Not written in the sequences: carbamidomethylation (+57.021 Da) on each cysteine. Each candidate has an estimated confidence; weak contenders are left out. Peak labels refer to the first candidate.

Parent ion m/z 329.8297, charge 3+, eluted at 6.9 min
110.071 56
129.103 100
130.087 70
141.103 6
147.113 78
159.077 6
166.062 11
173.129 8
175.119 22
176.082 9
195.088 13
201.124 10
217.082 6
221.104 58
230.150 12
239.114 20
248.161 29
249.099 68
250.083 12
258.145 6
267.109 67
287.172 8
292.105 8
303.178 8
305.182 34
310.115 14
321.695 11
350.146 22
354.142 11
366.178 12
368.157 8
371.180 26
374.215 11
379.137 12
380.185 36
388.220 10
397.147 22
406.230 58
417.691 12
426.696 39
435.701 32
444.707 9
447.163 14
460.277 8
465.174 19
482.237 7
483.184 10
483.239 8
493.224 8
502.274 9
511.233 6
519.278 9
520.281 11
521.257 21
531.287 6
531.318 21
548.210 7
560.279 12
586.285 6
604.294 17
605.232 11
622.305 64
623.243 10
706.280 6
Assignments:
| m/z | ion |
|---|---|
| 147.11 | y1 +K |
| 248.16 | y2 +T |
| 305.18 | y3 +G |
| 406.23 | y4 +T |
| 521.26 | y5 +N[Deamidated] |
| 622.31 | y6 +T |
| 380.19 | y7^2 +H |
| 444.71 | y8^2 +E |
| 366.18 | b3 +VEH |
| 129.10 | y1-H2O |
| 130.09 | y1-NH3 |
| 230.15 | y2-H2O |
| 287.17 | y3-H2O |
| 388.22 | y4-H2O |
| 604.29 | y6-H2O |
| 371.18 | y7-H2O^2 |
| 435.70 | y8-H2O^2 |
| 201.12 | a2 |
| 159.08 | internal TG |
| 217.08 | internal TN[Deamidated] |
| 221.10 | internal HT-H2O |
| 239.11 | internal HT |
| 249.10 | internal EH-H2O |
| 267.11 | internal EH |
| 350.15 | internal EHT-H2O |
| 354.14 | internal HTN[Deamidated] |
| 368.16 | internal EHT |
| 483.18 | internal EHTN[Deamidated] |
| 110.07 | imm(H) |
Suggested sequence: VEHTN[Deamidated]TGTK
ID confidence: 0.99
Modified residues: deamidation on N5; Calculated monoisotopic mass: 986.4669 Da; Bond coverage: 8 of 8; Order taken from the database: none

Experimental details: Sample source (organism): Homo sapiens. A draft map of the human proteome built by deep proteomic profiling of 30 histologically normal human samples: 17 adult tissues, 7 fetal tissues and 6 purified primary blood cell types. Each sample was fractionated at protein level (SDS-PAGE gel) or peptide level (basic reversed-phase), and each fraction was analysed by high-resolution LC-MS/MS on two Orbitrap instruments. Experimental condition: clinical group: histologically normal; time: adult; material: retina; extract: SDS-PAGE gel protein fractionation; method: gel fractionation, LTQ Orbitrap Elite; fraction: 07. The proteins were cleaved with trypsin. Peptides were fragmented with HCD.